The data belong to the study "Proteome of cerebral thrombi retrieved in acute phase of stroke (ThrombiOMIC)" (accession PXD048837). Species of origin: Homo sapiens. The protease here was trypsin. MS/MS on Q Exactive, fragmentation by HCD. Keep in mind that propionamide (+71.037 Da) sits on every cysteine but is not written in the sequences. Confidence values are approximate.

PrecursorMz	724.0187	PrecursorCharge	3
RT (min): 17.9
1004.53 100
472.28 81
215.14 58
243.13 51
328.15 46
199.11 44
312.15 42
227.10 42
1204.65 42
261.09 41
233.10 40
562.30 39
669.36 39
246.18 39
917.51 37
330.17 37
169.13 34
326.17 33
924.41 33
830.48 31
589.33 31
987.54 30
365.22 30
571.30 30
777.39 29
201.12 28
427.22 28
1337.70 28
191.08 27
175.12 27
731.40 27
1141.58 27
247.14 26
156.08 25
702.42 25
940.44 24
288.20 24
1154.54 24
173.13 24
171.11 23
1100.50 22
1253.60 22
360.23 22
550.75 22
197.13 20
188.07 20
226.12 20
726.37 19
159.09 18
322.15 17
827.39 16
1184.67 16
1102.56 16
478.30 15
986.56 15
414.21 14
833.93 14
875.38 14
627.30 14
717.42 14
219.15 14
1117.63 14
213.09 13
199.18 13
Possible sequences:
  MEENLSEPVHCVSLNEIR (confidence 90%)
Modifications: only the fixed ones | Cleavages seen: 10 of 17 | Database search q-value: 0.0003 | Source protein: Spectrin alpha chain, erythrocytic 1 (SPTA1, P02549) | Position in protein: 2062-2079 | Order not shown by the fragments: M1-E2, E3-N4, S6-E7, P8-V9, S13-E16
Peak labels:
175.12,y1
288.20,y2
731.40,y6
830.48,y7
1004.53,y8
1141.58,y9
571.30,y9++
1337.70,y11
669.36,y11++
777.39,y13++
833.93,y14++
261.09,b2
233.10,a2
326.17,internal-EPV
427.22,internal-LSEP
Further peaks fit a co-eluting peptide: IESLSSQLSNLQK [z=2] - b2 243.13, b3 330.17, y5 589.33, y6 702.42, y8 917.51, y10 1117.63, y11 1204.65